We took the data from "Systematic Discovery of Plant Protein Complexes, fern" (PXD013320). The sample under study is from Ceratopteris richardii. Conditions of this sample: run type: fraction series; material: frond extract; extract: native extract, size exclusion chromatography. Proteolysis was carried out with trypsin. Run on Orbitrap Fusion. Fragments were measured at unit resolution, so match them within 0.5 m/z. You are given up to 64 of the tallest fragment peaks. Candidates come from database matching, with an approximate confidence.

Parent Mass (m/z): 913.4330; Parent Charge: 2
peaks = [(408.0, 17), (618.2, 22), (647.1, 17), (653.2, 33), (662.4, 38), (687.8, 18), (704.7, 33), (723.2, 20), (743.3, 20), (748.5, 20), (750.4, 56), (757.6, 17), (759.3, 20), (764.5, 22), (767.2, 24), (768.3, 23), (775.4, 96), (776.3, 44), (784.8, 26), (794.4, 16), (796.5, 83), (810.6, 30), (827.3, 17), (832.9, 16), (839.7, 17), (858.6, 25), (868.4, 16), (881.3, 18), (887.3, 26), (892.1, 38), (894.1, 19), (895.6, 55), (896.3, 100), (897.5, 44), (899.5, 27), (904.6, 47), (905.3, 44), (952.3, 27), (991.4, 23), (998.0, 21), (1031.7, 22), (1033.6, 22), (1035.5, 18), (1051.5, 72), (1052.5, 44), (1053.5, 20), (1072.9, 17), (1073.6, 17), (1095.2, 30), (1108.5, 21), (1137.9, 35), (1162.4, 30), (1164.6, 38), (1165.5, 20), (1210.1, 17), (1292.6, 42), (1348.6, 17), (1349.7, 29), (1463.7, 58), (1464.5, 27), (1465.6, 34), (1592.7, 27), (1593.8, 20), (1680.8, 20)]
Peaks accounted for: {"y11++": 647.1, "y6": 662.4, "y12++": 704.7, "b6": 775.4, "b6 13C": 776.3, "prec-H2O++": 904.6, "y9-H2O": 1033.6, "b8": 1035.5, "y9": 1051.5, "y9 13C": 1052.5, "b9": 1164.6, "b9 13C": 1165.5, "y11": 1292.6, "b11": 1348.6, "b12": 1463.7, "b13": 1592.7, "b13 13C": 1593.8}
What it could be: {"FRDDIQPYEALDESK": "99%"}
Source protein: NAD-dependent epimerase/dehydratase domain-containing protein (KP509_32G073400, A0A8T2QW73) | Protein positions: 145-159 | Organism: Ceratopteris richardii | Order taken from the database: F1-D3, I5-Q6, P7-Y8, A10-L11, S14-K15